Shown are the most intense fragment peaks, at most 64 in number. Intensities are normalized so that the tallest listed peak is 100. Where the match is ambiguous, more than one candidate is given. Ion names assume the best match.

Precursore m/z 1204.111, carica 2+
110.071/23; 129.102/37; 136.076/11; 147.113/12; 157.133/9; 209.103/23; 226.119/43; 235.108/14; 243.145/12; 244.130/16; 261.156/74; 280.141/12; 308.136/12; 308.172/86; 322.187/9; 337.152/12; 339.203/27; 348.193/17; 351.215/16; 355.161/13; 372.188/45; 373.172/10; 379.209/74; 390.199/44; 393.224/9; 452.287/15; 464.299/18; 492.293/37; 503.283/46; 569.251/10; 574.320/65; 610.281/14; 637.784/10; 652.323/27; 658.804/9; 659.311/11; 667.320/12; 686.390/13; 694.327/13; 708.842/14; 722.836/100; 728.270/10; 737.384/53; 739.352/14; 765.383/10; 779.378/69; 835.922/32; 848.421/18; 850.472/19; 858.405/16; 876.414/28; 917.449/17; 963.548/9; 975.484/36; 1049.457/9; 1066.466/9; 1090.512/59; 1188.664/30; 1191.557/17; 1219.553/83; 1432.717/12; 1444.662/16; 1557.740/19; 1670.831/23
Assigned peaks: 110.071 immonium H | 129.102 y1-H2O | 136.076 immonium Y | 147.113 y1 | 209.103 internal-AH | 226.119 internal-PQ | 235.108 internal-YA | 243.145 y2-H2O | 244.130 y2-NH3 | 261.156 y2 | 280.141 internal-AHA | 308.172 b3 | 322.187 internal-HAL | 337.152 internal-EPQ-H2O | 339.203 internal-PQL | 348.193 internal-LYA | 351.215 a4 | 355.161 internal-EPQ | 372.188 y3-H2O | 373.172 y3-NH3 | 379.209 b4 | 390.199 y3 | 393.224 internal-AHAL | 452.287 internal-PQLL | 464.299 a5 | 492.293 b5 | 503.283 y4 | 574.320 y5 | 610.281 b11²⁺ | 652.323 b6 | 658.804 b12²⁺ | 659.311 b12²⁺ isotope | 686.390 internal-PQLLYA | 722.836 b13²⁺ | 737.384 y6 | 739.352 b7 | 779.378 b14²⁺ | 835.922 b15²⁺ | 848.421 a8 | 850.472 y7 | 858.405 b8-H2O | 876.414 b8 | 917.449 b16²⁺ | 963.548 y8 | 975.484 b9 | 1090.512 b10 | 1188.664 y10 | 1191.557 a11 | 1219.553 b11 | 1444.662 b13 | 1557.740 b14 | 1670.831 b15
Candidate peptides: {"VAHALC(+57.02)SHVDEPQLLYAIENK": "99%"}
Modifications: carbamidomethylation on C6; Elemental formula: C106H167N29O33S; Calculated monoisotopic mass: 2406.2002 Da; Intensity explained: 92%; Measured neutral mass: 2406.207 Da; Order not fixed by the main ion series: V1-H3

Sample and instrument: Organism(s): Homo sapiens. Conditions of this sample: clinical group: histologically normal; time: adult; material: frontal cortex; extract: basic reversed-phase peptide fractionation; method: basic reversed-phase fractionation, LTQ Orbitrap Elite; fraction: 12. Proteins were cut into peptides with trypsin. Fragmentation by HCD.